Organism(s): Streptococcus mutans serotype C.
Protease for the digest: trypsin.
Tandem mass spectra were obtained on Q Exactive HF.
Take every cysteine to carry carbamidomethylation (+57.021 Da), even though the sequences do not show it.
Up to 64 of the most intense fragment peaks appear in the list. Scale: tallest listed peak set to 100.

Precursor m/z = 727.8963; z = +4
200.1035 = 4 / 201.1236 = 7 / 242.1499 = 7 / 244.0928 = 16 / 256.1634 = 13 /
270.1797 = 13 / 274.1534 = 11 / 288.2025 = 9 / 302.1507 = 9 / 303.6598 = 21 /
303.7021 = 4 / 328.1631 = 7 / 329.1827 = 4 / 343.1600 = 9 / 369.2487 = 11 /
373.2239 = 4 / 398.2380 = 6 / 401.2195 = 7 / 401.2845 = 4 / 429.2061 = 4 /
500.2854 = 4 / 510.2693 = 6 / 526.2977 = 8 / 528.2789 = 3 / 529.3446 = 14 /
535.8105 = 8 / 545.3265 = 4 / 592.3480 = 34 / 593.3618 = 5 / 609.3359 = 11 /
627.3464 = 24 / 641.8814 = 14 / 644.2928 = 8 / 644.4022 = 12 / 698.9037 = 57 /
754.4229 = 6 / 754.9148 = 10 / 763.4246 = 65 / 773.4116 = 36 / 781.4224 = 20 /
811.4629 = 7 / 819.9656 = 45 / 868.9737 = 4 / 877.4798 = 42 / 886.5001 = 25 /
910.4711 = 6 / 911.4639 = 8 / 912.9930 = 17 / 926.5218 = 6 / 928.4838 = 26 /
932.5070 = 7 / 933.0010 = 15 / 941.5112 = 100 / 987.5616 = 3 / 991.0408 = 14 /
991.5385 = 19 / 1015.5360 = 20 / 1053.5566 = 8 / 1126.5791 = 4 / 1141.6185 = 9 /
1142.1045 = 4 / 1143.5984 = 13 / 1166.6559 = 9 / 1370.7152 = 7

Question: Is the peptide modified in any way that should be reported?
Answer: No modification to report.

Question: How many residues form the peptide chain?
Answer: 28 residues in total.

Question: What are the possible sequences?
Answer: VVAQQTPGFVGADLENVLNEAALVAARR
Match probability: 99%

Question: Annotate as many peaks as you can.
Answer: 200.10 = internal AQ, 242.15 = internal VAA, 244.09 = internal EN, 270.18 = b3, 302.15 = internal PGF, 328.16 = internal AQQ, 343.16 = internal ENV, 398.24 = b4, 401.22 = internal PGFV, 429.21 = internal AQQT, 526.30 = b5, 535.81 = y10²⁺, 592.35 = y11²⁺, 609.34 = b6-H2O, 627.35 = b6, 641.88 = y12²⁺, 698.90 = y13²⁺, 754.42 = y14-H2O²⁺, 754.91 = y14-NH3²⁺, 763.42 = y14²⁺, 781.42 = b8, 811.46 = y15-NH3²⁺, 819.97 = y15²⁺, 868.97 = y16-NH3²⁺, 877.48 = y16²⁺, 910.47 = b9-H2O, 911.46 = b9-NH3, 912.99 = y17²⁺, 928.48 = b9, 932.51 = y18-H2O²⁺, 933.00 = y18-NH3²⁺, 941.51 = y18²⁺, 991.04 = y19²⁺, 991.54 = y19²⁺ 13C, 1141.62 = y22²⁺, 1166.66 = y11-NH3
Probable second peptide in the scan: VGVIVSSGIGGLQELEDQIIR (3+, m/z 728.07): 256.16 = b3, 288.20 = y2, 369.25 = b4, 401.28 = y3, 529.34 = y4, 773.41 = y6, 886.50 = y7, 1015.54 = y8, 1143.60 = y9